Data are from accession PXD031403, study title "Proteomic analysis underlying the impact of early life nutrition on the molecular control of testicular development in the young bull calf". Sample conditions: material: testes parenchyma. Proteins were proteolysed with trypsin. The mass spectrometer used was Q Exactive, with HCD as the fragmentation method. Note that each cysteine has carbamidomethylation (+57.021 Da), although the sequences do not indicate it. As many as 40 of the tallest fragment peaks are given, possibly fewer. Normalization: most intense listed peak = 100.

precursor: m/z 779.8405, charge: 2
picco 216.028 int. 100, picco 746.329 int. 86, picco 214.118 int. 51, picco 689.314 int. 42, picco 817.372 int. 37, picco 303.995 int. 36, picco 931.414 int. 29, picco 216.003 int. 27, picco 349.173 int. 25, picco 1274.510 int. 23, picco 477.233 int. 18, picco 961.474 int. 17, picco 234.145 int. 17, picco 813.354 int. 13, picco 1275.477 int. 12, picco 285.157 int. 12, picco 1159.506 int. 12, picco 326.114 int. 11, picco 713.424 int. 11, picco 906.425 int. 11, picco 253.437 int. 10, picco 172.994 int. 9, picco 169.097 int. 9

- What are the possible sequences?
    VNADNNNAGPDQDSK (99%)

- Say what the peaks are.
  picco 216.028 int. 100 [unknown], picco 746.329 int. 86 [y7], picco 214.118 int. 51 [b2], picco 689.314 int. 42 [y6], picco 817.372 int. 37 [y8], picco 303.995 int. 36 [unknown], picco 931.414 int. 29 [y9], picco 216.003 int. 27 [unknown], picco 349.173 int. 25 [y3], picco 1274.510 int. 23 [y12], picco 477.233 int. 18 [y4], picco 961.474 int. 17 [unknown], picco 234.145 int. 17 [y2], picco 813.354 int. 13 [b8], picco 1275.477 int. 12 [unknown], picco 285.157 int. 12 [b3], picco 1159.506 int. 12 [y11], picco 326.114 int. 11 [unknown], picco 713.424 int. 11 [unknown], picco 906.425 int. 11 [unknown], picco 253.437 int. 10 [unknown], picco 172.994 int. 9 [unknown], picco 169.097 int. 9 [unknown]

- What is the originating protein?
  Steroid 17-alpha-hydroxylase/17,20 lyase (CYP17A1, P05185), residues 271 to 285 (other genes whose proteins hold it: 1).

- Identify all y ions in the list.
  y2, y3, y4, y6, y7, y8, y9, y11 and y12.